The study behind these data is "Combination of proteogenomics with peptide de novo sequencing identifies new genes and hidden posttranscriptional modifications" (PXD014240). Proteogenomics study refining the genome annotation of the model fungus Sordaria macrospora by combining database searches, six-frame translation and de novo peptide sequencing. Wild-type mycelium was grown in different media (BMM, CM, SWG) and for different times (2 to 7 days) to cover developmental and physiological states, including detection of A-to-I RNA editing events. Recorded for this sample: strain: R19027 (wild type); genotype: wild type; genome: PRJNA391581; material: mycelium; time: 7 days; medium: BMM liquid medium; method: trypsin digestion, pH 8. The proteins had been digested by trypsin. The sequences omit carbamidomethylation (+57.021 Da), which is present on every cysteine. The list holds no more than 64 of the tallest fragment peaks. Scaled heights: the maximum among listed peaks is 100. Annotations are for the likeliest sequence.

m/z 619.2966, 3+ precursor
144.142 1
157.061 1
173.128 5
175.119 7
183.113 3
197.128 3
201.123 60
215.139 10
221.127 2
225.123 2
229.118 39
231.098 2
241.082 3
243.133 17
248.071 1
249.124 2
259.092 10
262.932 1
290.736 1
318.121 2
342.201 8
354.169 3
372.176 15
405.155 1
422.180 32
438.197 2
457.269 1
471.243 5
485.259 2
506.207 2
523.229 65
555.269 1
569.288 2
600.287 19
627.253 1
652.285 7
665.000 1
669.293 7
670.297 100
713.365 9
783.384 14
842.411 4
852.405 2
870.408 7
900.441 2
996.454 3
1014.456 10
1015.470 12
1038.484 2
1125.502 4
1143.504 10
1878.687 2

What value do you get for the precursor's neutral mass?
First m/z − 1.00728, then × 3: 1854.868 Da.

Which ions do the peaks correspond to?
  175.119 y1 +R
  422.180 y3 +SC
  523.229 y4 +T
  670.297 y5 +F
  783.384 y6 +L
  870.408 y7 +S
  1014.456 y9 +GS
  1143.504 y10 +E
  229.118 b2 +DL
  342.201 b3 +L
  471.243 b4 +E
  600.287 b5 +E
  713.365 b6 +I
  842.411 b7 +E
  318.121 y2-NH3
  405.155 y3-NH3
  506.207 y4-NH3
  652.285 y5-H2O
  852.405 y7-H2O
  996.454 y9-H2O
  1125.502 y10-H2O
  201.123 a2
  215.139 int LE-CO
  221.127 int FT-CO
  225.123 int LE-H2O
  231.098 int EE-CO
  241.082 int EE-H2O
  243.133 int LE
  248.071 int SC
  249.124 int FT
  259.092 int EE
  372.176 int LEE
  485.259 int LLEE

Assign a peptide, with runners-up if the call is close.
DLLEEIEGSSLFTSCR
Chance of being right: 99%